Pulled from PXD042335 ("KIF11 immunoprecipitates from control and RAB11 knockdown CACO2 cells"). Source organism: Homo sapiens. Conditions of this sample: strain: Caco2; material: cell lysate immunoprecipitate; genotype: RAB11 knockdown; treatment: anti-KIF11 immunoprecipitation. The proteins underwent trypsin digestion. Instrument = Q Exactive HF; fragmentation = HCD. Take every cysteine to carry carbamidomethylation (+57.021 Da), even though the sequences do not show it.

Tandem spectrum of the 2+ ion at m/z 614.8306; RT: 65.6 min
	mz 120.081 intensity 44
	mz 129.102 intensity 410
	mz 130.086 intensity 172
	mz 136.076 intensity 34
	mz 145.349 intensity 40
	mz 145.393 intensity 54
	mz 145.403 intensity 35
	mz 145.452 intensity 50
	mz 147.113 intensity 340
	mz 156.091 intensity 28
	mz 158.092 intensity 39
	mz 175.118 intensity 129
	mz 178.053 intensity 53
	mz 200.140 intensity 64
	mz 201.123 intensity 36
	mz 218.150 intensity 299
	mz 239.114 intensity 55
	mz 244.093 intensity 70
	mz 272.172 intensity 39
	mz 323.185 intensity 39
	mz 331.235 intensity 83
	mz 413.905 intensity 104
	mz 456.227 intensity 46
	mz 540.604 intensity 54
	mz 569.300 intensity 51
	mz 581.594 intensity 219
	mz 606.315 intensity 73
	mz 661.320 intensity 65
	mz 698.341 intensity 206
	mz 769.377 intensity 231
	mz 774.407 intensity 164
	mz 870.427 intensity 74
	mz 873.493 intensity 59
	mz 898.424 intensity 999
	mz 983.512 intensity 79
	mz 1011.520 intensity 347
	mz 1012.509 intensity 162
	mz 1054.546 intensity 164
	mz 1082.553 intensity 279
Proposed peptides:
- TVRM[Oxidation]QEHLAK [strong]
Modifications: oxidation on M4 | Elemental formula: C51H89N17O16S | Mass error: +5.9 ppm | Bonds covered: 4 of 9 | Source protein: Deleted in lung and esophageal cancer protein 1 (DLEC1, Q9Y238) | Taxon: Homo sapiens | Precursor neutral mass: 1227.647 Da | Order taken from the database: T1-V2, R3-H7
Interpreted peaks: y(1)-H2O (129.102); y(1)-NH3 (130.086); y(1) (147.113); y(2)-H2O (200.140); b(2) (201.123); y(2) (218.150); y(3) (331.235); p-NH3^2 (606.315); a(7) (870.427); b(7) (898.424); a(8) (983.512); b(8) (1011.520); a(9) (1054.546); b(9) (1082.553)